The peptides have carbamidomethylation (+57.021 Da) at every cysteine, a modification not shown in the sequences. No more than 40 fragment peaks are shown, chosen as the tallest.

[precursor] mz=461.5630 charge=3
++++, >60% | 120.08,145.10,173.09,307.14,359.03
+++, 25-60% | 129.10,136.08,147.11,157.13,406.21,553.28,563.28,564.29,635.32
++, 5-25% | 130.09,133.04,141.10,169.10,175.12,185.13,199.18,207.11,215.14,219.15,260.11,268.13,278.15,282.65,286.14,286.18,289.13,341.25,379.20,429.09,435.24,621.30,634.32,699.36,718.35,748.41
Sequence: KLVEN[+0.9840]GGMFVCK
Match probability: 0.95
PTMs: deamidation on N5; Theoretical neutral mass: 1381.6734 Da; Precursor error: -4.5 ppm; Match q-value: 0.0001; Protein match: Transcription elongation factor SPT5 (Supt5h, O55201); Organism: Mus musculus; Measured neutral mass: 1381.667 Da
Peak labels:
147.11	y1
307.14	y2
406.21	y3
553.28	y4
341.25	b3
699.36	b7
129.10	y1-H2O
130.09	y1-NH3
289.13	y2-H2O
120.08	immonium F
133.04	immonium C(cam)

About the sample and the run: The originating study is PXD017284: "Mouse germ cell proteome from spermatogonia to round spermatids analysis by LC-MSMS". The sample under study is from Mus musculus. Recorded for this sample: material: male germ cells; fraction: fraction 3. Enzyme used for proteolysis: trypsin. Data were collected with HCD fragmentation on Q Exactive HF.